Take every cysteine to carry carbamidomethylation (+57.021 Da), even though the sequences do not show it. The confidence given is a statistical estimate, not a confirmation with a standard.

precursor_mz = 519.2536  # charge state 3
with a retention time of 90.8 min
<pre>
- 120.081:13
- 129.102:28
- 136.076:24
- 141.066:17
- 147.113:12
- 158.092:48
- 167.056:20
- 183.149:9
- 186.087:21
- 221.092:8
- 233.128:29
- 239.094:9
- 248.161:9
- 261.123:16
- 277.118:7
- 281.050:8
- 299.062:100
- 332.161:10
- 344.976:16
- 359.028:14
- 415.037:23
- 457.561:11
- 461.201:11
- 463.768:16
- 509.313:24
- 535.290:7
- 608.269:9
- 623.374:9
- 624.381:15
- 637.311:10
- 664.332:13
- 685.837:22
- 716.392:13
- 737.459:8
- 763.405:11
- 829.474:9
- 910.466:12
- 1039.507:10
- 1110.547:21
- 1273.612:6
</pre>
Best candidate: NAPYAEFVEEMKK
Probability: 0.99
Chemical formula: C70H106N16O22S
Theoretical neutral mass: 1554.7388 Da
Error: +0.1 ppm
Backbone bonds with an ion: 9 of 12
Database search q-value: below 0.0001
Protein: Actin-depolymerizing factor 2, isoform c (unc-60, Q07749)
Location: 47-59
Precursor neutral mass: 1554.739 Da
Peak labels: {"imm(F)": 120.081, "y1-H2O": 129.102, "imm(Y)": 136.076, "y1": 147.113, "a2": 158.092, "b2": 186.087, "int(APY)": 332.161, "y11+++": 457.561, "int(PYAE)": 461.201, "y4": 535.290, "int(PYAEF)": 608.269, "y10++": 637.311, "y5": 664.332, "y11++": 685.837, "y6": 763.405, "y7": 910.466, "y8": 1039.507, "y9": 1110.547, "y10": 1273.612}

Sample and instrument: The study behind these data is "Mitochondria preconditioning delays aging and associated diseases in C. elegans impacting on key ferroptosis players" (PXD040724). The biological source of the sample is Caenorhabditis elegans. Proteins were subjected to digestion with trypsin. The experiment used Q Exactive as its mass spectrometer.